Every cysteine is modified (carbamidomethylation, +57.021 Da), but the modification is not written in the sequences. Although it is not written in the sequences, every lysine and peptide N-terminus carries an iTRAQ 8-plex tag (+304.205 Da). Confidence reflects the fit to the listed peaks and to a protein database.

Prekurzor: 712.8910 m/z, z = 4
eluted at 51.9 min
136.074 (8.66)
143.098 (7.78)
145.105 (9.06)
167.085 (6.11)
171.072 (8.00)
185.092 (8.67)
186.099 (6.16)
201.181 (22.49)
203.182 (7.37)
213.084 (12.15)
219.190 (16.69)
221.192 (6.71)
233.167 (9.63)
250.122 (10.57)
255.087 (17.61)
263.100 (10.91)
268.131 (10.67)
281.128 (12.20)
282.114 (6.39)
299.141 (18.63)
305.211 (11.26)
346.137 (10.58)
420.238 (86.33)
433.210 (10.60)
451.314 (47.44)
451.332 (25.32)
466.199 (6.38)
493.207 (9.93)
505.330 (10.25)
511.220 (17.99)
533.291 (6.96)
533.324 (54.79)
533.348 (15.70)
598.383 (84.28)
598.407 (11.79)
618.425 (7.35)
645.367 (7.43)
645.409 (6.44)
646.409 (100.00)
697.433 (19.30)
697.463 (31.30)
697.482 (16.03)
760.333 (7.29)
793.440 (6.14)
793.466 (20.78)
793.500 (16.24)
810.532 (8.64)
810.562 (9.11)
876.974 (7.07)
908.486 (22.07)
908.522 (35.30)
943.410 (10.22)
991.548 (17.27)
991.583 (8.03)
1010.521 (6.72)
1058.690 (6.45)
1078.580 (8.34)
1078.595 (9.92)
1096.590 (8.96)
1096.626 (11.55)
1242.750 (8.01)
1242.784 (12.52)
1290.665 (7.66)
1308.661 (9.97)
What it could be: {"DILFDTSPDPSNPSTFIVFK": "99%"}
Modified residues: only the fixed ones; Formula: C118[13C]14H202N28[15N]2O39; Share of listed intensity explained: 56%; Backbone bonds with an ion: 12 of 19; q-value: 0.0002; Order not fixed by the main ion series: T6-S7, P8-D9, P10-N12, P13-F16
Matched peaks: y1 at 451.314, y2 at 598.383, y3 at 697.463, y4 at 810.532, y8 at 1242.750, y13++ at 876.974, b1 at 420.238, b2 at 533.324, b3 at 646.409, b4 at 793.466, b5 at 908.486, b7 at 1096.590, b9 at 1308.661, y4-NH3 at 793.500, b6-H2O at 991.548, b7-H2O at 1078.580, b9-H2O at 1290.665, a2 at 505.330, int SP at 185.092, int PD at 213.084, int FD at 263.100, int PSTF at 433.210, intact tag at 305.211

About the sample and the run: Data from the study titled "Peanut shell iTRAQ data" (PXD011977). The sample is from Arachis hypogaea. Recorded for this sample: run type: fraction series; material: shell; extract: high-pH reversed-phase peptide fraction; itraq channels: mixed treatment conditions. For digestion, trypsin was used. Spectra from TripleTOF 5600.